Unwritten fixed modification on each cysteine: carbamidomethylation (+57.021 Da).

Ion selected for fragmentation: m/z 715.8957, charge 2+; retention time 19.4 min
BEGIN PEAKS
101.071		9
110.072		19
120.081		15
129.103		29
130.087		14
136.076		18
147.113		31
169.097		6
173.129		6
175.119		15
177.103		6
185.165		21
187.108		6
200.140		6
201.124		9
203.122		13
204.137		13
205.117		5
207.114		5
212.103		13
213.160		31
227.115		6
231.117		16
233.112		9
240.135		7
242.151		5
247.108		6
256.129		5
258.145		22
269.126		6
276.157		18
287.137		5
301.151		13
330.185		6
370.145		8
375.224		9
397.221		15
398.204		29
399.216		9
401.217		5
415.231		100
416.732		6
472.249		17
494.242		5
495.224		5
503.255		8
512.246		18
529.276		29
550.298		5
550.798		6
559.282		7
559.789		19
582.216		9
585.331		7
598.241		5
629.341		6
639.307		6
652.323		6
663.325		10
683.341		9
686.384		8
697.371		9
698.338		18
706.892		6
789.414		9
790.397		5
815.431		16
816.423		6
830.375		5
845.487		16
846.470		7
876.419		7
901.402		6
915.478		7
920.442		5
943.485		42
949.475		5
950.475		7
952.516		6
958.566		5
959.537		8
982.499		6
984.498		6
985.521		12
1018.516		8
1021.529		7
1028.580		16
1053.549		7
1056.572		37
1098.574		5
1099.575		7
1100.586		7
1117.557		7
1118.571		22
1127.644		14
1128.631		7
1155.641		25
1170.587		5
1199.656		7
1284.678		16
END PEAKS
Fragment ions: 147.113 -> y1 +K, 276.157 -> y2 +E, 375.224 -> y3 +V, 846.470 -> y7, 959.537 -> y8 +I, 472.249 -> b4, 585.331 -> b5 +I, 686.384 -> b6 +T, 815.431 -> b7 +E, 943.485 -> b8 +Q, 1056.572 -> b9 +L, 1155.641 -> b10 +V, 1284.678 -> b11 +E, 129.103 -> y1-H2O, 130.087 -> y1-NH3, 258.145 -> y2-H2O, 529.276 -> y9-NH3++, 227.115 -> b2-NH3, 399.216 -> b7-H2O++, 1028.580 -> a9, 1127.644 -> a10, 706.892 -> p-H2O++, 101.071 -> immonium Q
Suggested sequence: SRLDITEQLVEK (99%)
Modified residues: none; Matched intensity: 33%; Bonds covered: 8 of 11; From protein: Protein Rcp (rcp, P24550); Location: 167-178; Taxon: Vibrio cholerae; Measured neutral mass: 1429.777 Da; Order not shown by the fragments: S1-D4

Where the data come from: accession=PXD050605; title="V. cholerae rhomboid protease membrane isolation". The sample comes from Vibrio cholerae O1 biovar El Tor str. N16961. Conditions of this sample: strain: N16961; material: membrane fraction; fraction: gel band 10. For digestion, trypsin was used. MS/MS acquired on Orbitrap Fusion Lumos.